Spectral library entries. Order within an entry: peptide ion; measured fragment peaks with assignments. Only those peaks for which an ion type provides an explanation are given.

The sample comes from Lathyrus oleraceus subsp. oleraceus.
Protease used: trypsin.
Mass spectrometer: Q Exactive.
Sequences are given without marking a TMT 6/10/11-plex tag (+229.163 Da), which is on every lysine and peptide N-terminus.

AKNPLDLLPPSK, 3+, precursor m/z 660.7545
BEGIN PEAKS
230.170 (0.11) cleaved tag
273.212 (0.01) a1
301.207 (0.01) b1
326.170 (0.01) int(PLD)
376.275 (0.05) y1
463.307 (0.06) y2
560.360 (0.24) y3
657.412 (0.30) y4
658.466 (0.03) b2
744.513 (0.04) a3
770.496 (0.01) y5
772.508 (0.15) b3
869.567 (0.04) b4
954.655 (0.08) a5
982.643 (0.05) b5
1080.646 (0.01) b6-17
1097.672 (1.00) b6
1182.759 (0.03) a7
1210.752 (0.10) b7
END PEAKS
Confidence: 99%

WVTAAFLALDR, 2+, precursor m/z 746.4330
BEGIN PEAKS
120.081 (0.50) imm(F)
175.119 (0.42) y1
230.170 (1.00) cleaved tag
273.119 (0.07) y2-17
388.255 (0.12) a1
416.250 (0.20) b1
616.365 (0.06) b3
687.401 (0.14) b4
758.439 (0.23) b5
905.509 (0.21) b6
977.543 (0.11) y9
1076.606 (0.13) y10
1491.859 (0.15) p
END PEAKS
Confidence: 99%